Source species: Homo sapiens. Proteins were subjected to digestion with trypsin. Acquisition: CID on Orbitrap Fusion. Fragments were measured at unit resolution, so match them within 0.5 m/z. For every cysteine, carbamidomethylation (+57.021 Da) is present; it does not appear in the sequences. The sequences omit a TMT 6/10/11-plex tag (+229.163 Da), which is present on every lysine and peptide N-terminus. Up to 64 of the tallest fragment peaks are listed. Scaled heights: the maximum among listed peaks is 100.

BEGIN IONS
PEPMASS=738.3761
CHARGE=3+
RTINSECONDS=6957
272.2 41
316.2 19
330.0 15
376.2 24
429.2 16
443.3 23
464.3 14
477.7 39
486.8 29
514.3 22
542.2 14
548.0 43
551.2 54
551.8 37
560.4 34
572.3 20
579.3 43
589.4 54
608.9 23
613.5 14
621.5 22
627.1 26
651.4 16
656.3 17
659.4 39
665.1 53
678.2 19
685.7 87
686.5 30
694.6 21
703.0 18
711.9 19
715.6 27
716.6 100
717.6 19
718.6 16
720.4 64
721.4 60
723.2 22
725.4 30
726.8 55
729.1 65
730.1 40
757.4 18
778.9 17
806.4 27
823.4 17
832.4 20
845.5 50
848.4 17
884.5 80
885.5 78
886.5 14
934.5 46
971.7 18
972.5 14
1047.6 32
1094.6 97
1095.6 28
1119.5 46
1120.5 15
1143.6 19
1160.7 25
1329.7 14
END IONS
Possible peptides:
- EVMPAQSM[+15.9949]PLPTELGDPR (90%)
Chemical formula: C92[13C]4H158N23[15N]O31S2
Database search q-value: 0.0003
Protein match: Protein AHNAK2 (AHNAK2, Q8IVF2)
Neutral mass: 2212.106 Da
Order not shown by the fragments: E1-M3, P4-A5, Q6-S7, P11-D16, P17-R18
Matched peaks: 272.2 [y2]; 486.8 [b7(2+)]; 548.0 [y10(2+)]; 589.4 [b3]; 608.9 [b9(2+)]; 621.5 [y11(2+)]; 665.1 [y12(2+) or b10(2+)]; 686.5 [b4 or y6]; 729.1 [y13(2+)]; 757.4 [b5]; 884.5 [y8]; 971.7 [b16(2+)]; 1094.6 [y10]; 1095.6 [y10 13C]; 1119.5 [b8]; 1120.5 [b8 13C]; 1329.7 [b10]